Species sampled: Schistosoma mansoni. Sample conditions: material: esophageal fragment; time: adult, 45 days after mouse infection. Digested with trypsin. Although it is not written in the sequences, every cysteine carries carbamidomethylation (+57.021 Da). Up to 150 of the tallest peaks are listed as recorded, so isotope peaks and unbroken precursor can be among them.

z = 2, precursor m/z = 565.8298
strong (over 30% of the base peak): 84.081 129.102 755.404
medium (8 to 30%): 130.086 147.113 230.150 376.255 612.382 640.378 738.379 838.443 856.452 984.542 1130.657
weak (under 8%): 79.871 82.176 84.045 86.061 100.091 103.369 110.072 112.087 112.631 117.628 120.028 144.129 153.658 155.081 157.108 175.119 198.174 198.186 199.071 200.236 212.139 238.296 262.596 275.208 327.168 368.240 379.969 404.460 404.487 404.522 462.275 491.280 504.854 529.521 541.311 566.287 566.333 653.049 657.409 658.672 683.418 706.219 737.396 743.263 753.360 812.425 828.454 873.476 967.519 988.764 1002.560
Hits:
1) RPLSSVDTKK | confident
Monoisotopic mass: 1129.6455 Da; Matched intensity: 81%; Bonds covered: 5 of 9; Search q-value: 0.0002; Source protein: Erythrocyte membrane protein, putative (A0A5K4F7L8); Taxon: Schistosoma mansoni; Neutral mass: 1129.645 Da; Order not shown by the fragments: R1-S5
Assigned peaks: 84.081 [immonium K-NH3]; 112.087 [immonium R-NH3]; 129.102 [y1-H2O]; 130.086 [y1-NH3]; 147.113 [y1]; 212.139 [TK-H2O internal]; 230.150 [TK internal]; 275.208 [y2]; 376.255 [y3]; 491.280 [y4]; 541.311 [b5]; 612.382 [a6]; 640.378 [b6]; 737.396 [b7-H2O]; 738.379 [b7-NH3]; 755.404 [b7]; 828.454 [a8]; 838.443 [b8-H2O]; 856.452 [b8]; 967.519 [b9-NH3]; 984.542 [b9]; 1130.657 [precursor]